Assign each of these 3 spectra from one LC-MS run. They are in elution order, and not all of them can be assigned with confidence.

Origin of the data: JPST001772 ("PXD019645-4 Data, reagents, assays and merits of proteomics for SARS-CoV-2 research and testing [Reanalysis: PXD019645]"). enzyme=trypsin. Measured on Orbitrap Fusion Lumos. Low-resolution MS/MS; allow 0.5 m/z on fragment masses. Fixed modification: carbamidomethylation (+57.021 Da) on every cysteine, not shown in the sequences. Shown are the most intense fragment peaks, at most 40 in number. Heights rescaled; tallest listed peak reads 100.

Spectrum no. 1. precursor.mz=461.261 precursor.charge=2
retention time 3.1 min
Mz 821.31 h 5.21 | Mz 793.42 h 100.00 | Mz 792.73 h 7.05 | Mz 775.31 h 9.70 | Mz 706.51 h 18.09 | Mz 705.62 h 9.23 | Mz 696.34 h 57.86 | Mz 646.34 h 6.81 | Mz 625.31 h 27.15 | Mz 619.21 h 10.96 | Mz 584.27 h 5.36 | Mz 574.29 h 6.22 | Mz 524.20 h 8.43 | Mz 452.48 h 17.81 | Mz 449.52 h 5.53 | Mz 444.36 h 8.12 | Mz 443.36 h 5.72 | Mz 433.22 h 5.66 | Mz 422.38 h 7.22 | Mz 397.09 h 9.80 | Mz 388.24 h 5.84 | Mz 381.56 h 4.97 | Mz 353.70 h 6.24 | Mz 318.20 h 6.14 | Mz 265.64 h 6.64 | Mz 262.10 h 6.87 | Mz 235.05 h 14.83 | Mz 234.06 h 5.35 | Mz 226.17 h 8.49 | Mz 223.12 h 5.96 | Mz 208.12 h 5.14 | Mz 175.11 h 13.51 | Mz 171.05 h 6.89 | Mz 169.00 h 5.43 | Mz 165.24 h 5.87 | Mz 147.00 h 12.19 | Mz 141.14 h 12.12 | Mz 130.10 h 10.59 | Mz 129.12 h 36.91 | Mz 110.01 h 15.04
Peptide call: not identified

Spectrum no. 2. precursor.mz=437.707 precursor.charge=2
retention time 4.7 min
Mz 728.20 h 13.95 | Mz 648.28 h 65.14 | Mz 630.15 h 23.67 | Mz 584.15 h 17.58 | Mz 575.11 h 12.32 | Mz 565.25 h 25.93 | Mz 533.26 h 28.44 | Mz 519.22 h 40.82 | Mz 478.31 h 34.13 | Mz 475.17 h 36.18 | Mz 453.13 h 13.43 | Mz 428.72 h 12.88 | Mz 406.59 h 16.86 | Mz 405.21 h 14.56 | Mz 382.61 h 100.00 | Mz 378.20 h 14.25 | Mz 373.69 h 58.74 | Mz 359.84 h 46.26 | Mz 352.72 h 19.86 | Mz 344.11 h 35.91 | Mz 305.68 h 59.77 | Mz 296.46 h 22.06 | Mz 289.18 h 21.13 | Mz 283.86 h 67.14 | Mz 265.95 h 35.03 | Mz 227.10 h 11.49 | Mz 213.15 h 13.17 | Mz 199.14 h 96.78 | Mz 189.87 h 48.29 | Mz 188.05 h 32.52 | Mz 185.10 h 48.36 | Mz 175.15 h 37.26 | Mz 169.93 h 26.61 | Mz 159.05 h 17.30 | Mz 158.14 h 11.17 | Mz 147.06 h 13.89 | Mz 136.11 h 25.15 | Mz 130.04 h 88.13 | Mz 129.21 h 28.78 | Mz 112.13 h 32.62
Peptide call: no confident match

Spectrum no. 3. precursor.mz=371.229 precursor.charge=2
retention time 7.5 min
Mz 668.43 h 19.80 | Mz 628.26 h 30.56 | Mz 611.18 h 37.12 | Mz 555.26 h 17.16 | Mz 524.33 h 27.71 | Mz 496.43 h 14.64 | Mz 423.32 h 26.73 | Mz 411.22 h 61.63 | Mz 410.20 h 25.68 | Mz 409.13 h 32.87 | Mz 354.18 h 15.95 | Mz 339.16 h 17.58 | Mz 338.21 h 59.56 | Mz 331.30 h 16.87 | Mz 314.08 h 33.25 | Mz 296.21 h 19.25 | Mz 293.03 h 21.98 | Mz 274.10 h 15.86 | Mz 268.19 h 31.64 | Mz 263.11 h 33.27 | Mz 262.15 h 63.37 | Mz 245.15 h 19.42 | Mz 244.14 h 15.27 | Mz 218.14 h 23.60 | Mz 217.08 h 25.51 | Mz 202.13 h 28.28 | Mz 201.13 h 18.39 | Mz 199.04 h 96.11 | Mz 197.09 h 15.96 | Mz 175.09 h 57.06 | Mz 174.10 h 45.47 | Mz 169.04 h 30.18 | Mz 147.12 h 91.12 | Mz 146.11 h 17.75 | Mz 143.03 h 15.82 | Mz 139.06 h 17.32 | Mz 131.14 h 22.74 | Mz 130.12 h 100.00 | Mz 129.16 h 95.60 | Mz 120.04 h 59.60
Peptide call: APELLAK (toss-up, 45%) / PAELIAK (long shot, 15%) / another sequence or form (toss-up, 40%)
Another sequence also explains some of the peaks.
Ion assignments under the best match: 129.16: y(1)-18; 147.12: y(1); 169.04: b(2); 201.13: y(2)-17; 218.14: y(2); 331.30: y(3); 411.22: b(4); 524.33: b(5)